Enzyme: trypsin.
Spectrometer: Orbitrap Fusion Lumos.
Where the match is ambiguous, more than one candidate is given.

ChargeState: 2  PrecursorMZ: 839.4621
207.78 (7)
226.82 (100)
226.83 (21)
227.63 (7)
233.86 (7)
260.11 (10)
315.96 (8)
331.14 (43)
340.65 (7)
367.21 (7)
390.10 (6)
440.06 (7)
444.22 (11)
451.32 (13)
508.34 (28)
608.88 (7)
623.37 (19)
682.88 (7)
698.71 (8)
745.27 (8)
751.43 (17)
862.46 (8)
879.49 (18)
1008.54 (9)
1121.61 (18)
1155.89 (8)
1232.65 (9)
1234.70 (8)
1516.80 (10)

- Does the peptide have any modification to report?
  Yes, the peptide bears a TMTpro tag on K12.

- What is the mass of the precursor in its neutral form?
  The neutral mass is 1676.910 Da, from (m/z − 1.00728) × 2.

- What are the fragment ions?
  451.32  y1
508.34  y2
623.37  y3
751.43  y4
879.49  y5
1008.54  y6
1121.61  y7
1234.70  y8
260.11  b2
331.14  b3
444.22  b4
862.46  y5-NH3

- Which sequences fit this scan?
  1. MQALLLEQQDGK(+304.21) (good)
2. MQALILEQQDGK(+304.21) (speculative)
The I/L forms fit the peaks equally well.

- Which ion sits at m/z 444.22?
  The peak at m/z 444.22 is the ion b4, which here means the first 4 residues (MQAL), charge 1+.

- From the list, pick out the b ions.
  b2, b3 and b4.

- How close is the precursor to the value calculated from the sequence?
  The calculated m/z equals 839.4619; accordingly, the error equals +0.3 ppm.

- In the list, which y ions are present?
  y1, y2, y3, y4, y5, y6, y7 and y8.